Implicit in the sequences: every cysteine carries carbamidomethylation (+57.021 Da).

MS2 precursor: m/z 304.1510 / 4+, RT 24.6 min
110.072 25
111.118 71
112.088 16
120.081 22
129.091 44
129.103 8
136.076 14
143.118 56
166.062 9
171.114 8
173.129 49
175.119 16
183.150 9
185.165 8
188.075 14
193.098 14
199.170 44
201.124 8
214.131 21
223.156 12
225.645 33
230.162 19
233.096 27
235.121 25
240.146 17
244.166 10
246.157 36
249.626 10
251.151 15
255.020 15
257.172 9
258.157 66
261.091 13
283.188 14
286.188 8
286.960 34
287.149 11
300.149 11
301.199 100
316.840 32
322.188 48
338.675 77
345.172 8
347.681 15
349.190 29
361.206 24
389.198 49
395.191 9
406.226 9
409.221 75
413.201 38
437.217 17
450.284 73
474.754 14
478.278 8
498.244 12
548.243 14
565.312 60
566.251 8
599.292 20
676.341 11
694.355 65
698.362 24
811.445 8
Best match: RTMMEDFRK
Estimated probability: 0.99
Modified residues: none
Formula: C50H84N16O15S2
Mass error: +0.4 ppm
Intensity explained: 36%
Bonds covered: 5 of 8
From protein: Eukaryotic translation initiation factor 3 subunit B (EIF3B, P55884)
Position in protein: 751-759
Protein's organism: Homo sapiens
Observed mass: 1212.575 Da
Fragment matches: R-NH3 immonium = 112.088; F immonium = 120.081; y1-H2O = 129.103; y3 2+ = 225.645; a2 = 230.162; b2-H2O = 240.146; b2 = 258.157; y2-NH3 = 286.188; y5-H2O 2+ = 338.675; y5 2+ = 347.681; a3 = 361.206; b3 = 389.198; y6 2+ = 413.201; y3 = 450.284; y4 = 565.312; y5-H2O = 676.341; y5 = 694.355

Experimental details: Sampled organism(s): Homo sapiens. For digestion, trypsin was used. Ion dissociation was performed by HCD.